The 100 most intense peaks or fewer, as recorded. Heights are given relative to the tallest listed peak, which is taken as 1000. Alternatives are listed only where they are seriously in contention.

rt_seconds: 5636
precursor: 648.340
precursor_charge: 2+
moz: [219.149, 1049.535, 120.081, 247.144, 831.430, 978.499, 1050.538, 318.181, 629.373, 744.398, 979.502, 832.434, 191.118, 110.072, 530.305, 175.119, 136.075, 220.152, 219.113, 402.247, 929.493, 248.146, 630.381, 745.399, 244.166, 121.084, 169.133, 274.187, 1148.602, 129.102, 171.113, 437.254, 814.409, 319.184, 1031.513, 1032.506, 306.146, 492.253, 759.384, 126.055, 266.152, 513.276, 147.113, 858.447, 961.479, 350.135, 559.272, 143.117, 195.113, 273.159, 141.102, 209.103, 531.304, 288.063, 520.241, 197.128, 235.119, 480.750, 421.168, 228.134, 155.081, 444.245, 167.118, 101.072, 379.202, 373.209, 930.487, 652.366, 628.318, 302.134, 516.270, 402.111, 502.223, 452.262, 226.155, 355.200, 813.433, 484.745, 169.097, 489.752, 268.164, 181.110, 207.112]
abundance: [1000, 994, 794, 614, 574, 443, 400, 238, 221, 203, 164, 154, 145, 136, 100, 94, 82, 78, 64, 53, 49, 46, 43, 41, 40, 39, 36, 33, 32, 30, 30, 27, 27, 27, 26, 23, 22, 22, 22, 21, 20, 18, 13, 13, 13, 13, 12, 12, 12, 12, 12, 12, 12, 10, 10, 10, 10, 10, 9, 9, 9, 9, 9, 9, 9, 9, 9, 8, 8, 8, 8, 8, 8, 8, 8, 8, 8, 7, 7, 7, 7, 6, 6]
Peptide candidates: {"FVAFSDVQQVR": "99%"}
PTMs: none | Calculated mass: 1294.6670 Da | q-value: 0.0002 | Observed mass: 1294.665 Da
Ion assignments: 219.149 -> a(2) | 1049.535 -> y(9) | 120.081 -> imm F | 247.144 -> b(2) | 831.430 -> y(7) | 978.499 -> y(8) | 1050.538 -> y(9) 13C | 318.181 -> b(3) | 629.373 -> y(5) | 744.398 -> y(6) | 979.502 -> y(8) 13C | 832.434 -> y(7) 13C | 191.118 -> internal AF-CO | 530.305 -> y(4) | 175.119 -> y(1) | 220.152 -> a(2) 13C | 219.113 -> internal AF | 402.247 -> y(3) | 248.146 -> b(2) 13C | 630.381 -> y(5) 13C | 745.399 -> y(6) 13C | 121.084 -> imm F 13C | 274.187 -> y(2) | 1148.602 -> y(10) | 171.113 -> internal VA | 814.409 -> y(7)-NH3 | 319.184 -> b(3) 13C | 306.146 -> internal AFS | 513.276 -> y(4)-NH3 | 961.479 -> y(8)-NH3 | 350.135 -> internal FSD | 143.117 -> internal VA-CO | 531.304 -> y(4) 13C | 480.750 -> y(8)-H2O++ | 421.168 -> internal AFSD | 228.134 -> internal VQ | 101.072 -> imm Q | 302.134 -> internal SDV | 516.270 -> y(9)-H2O++ | 489.752 -> y(8)++

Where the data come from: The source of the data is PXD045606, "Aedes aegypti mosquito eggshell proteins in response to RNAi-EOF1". Sample source (organism): Aedes aegypti aegypti. Proteins were subjected to digestion with trypsin. The spectra were recorded on Q Exactive Plus.